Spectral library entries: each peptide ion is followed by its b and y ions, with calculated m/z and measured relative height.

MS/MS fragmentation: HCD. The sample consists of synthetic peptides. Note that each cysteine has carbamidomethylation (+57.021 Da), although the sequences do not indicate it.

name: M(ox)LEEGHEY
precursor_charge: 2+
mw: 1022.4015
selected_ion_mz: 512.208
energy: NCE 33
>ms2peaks
182.08 [3601] y1;
261.13 [5297] b2;
357.15 [800] b6++;
390.17 [4399] b3;
448.18 [3300] y3;
505.20 [4599] y4;
576.23 [2400] b5;
634.25 [5698] y5;
713.29 [1100] b6;
763.29 [9999] y6;
876.37 [3300] y7

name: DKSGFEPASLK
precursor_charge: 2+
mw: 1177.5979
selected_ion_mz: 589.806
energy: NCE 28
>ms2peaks
147.11 [1700] y1;
244.13 [6699] b2;
260.20 [800] y2;
331.16 [2199] b3;
347.23 [800] y3;
388.18 [500] b4;
418.27 [200] y4;
460.21 [100] b9++;
515.32 [4099] y5;
532.29 [4399] y10++;
535.25 [500] b5;
644.36 [1300] y6;
664.29 [1000] b6;
791.43 [900] y7;
832.38 [200] b8;
848.45 [3601] y8;
919.42 [400] b9;
935.48 [9999] y9;
1032.50 [500] b10

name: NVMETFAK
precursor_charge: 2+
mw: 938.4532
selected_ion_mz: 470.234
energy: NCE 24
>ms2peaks
147.11 [300] y1;
214.12 [1999] b2;
218.15 [200] y2;
345.16 [200] b3;
363.68 [200] y6++;
365.22 [200] y3;
413.21 [300] y7++;
466.27 [700] y4;
595.31 [1500] y5;
726.35 [9999] y6;
825.42 [300] y7

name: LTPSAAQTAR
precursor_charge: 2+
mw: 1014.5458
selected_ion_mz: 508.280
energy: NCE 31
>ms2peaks
175.12 [100] y1;
215.14 [1000] b2;
347.20 [300] y3;
401.21 [9999] y8++;
451.74 [300] y9++;
475.26 [500] y4;
546.30 [1000] y5;
617.34 [1899] y6;
704.37 [3000] y7;
801.42 [4099] y8

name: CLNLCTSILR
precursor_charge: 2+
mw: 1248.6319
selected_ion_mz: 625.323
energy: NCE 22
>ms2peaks
175.12 [1400] y1;
274.12 [5400] b2;
288.20 [1100] y2;
388.16 [3501] b3;
401.29 [300] y3;
488.32 [1000] y4;
488.77 [500] y8++;
501.25 [2199] b4;
545.31 [200] y9++;
589.37 [2099] y5;
661.28 [700] b5;
749.40 [6201] y6;
862.48 [3501] y7;
962.44 [300] b8;
976.52 [9999] y8;
1075.53 [600] b9;
1089.61 [200] y9

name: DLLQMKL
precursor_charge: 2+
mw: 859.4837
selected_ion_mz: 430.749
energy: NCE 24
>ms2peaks
132.10 [2697] y1;
229.12 [5170] b2;
260.20 [1236] y2;
316.69 [1686] y5++;
342.20 [1124] b3;
373.24 [337] y6++;
391.24 [1798] y3;
470.26 [787] b4;
519.30 [3708] y4;
601.30 [562] b5;
632.38 [9999] y5

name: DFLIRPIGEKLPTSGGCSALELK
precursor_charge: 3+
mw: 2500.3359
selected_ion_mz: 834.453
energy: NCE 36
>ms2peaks
147.11 [6298] y1;
260.20 [7499] y2;
263.10 [9398] b2;
376.19 [5297] b3;
389.24 [1999] y3;
428.26 [700] b7++;
489.27 [500] b4;
502.32 [2199] y4;
511.25 [100] y10++;
521.29 [100] b9++;
561.78 [200] y11++;
573.36 [1300] y5;
610.30 [7299] y12++;
641.88 [9999] b11++;
645.37 [4799] b5;
660.39 [1400] y6;
666.85 [800] y13++;
690.41 [500] b12++;
730.89 [100] y14++;
740.93 [100] b13++;
742.42 [300] b6;
784.45 [100] b14++;
820.42 [700] y7;
841.47 [200] b16++;
855.51 [1999] b7;
877.44 [1200] y8;
912.53 [1300] b8;
934.47 [2900] y9;
965.00 [200] b18++;
1000.52 [400] b19++;
1021.50 [4199] y10;
1041.57 [5400] b9;
1057.06 [200] b20++;
1122.55 [3000] y11;
1169.67 [4599] b10;
1219.60 [6000] y12;
1282.75 [2099] b11

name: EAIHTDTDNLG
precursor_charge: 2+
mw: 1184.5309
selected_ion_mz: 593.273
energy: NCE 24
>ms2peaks
189.12 [1700] y2;
201.09 [300] b2;
303.17 [200] y3;
442.19 [200] b8++;
451.23 [200] b4;
499.21 [3501] b9++;
552.28 [100] b5;
555.76 [1999] b10++;
667.30 [300] b6;
768.35 [400] b7;
883.38 [1400] b8;
997.42 [9999] b9

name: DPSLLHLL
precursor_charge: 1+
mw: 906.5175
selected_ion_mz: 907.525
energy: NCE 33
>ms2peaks
213.09 [500] b2;
245.19 [600] y2;
300.12 [3401] b3;
382.24 [9999] y3;
413.20 [3401] b4;
495.33 [1800] y4;
526.29 [6498] b5;
608.41 [500] y5;
663.35 [7699] b6;
695.45 [500] y6;
776.43 [3401] b7;
792.50 [3899] y7

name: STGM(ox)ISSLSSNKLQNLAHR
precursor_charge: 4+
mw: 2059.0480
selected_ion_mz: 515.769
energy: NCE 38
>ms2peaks
175.12 [9301] y1;
189.09 [3000] b2;
246.11 [1200] b3;
312.18 [4199] y2;
327.20 [3501] y8+++;
383.21 [7299] y3;
393.14 [2600] b4;
423.23 [400] y11+++;
490.29 [1800] y8++;
496.30 [2400] y4;
506.23 [500] b5;
547.31 [1700] y9++;
590.83 [2400] y10++;
610.34 [5497] y5;
634.35 [5400] y11++;
658.35 [500] y18+++;
690.89 [600] y12++;
734.40 [1500] y13++;
738.40 [9398] y6;
777.92 [1999] y14++;
834.46 [1300] y15++;
851.48 [9999] y7;
979.58 [1400] y8;
1267.69 [700] y11

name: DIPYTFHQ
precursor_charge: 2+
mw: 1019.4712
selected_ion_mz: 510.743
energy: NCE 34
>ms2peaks
147.08 [3701] y1;
229.12 [1200] b2;
284.14 [5800] y2;
396.69 [9999] y6++;
431.20 [1500] y3;
532.25 [5200] y4;
695.31 [5600] y5;
737.35 [200] b6;
792.37 [5898] y6